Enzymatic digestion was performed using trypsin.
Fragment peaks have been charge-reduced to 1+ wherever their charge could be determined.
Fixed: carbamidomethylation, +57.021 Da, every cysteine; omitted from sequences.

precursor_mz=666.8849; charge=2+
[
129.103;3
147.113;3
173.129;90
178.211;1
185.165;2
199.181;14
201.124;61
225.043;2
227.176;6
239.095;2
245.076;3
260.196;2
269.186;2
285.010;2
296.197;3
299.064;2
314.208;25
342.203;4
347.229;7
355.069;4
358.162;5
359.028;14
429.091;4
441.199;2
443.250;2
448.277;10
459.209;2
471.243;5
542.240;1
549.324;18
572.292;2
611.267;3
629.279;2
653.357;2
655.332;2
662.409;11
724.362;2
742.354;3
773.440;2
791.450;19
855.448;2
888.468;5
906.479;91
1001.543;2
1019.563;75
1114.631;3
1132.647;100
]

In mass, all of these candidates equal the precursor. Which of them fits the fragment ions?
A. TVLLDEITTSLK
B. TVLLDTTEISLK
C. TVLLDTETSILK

Chosen: A (TVLLDEITTSLK). Count of matched b and y ions: 12 for A, 9 for B and 8 for C.

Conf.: confident, 99%
Labelled peaks:
147.11 → y1
260.20 → y2
347.23 → y3
448.28 → y4
549.32 → y5
662.41 → y6
791.45 → y7
906.48 → y8
1019.56 → y9
1132.65 → y10
201.12 → b2
314.21 → b3
129.10 → y1-H2O
773.44 → y7-H2O
888.47 → y8-H2O
1001.54 → y9-H2O
1114.63 → y10-H2O
296.20 → b3-H2O
653.36 → b6-H2O
173.13 → a2
199.18 → internal LL-CO
227.18 → internal LL
245.08 → internal DE
342.20 → internal LLD
358.16 → internal LDE
459.21 → internal DEIT
471.24 → internal LLDE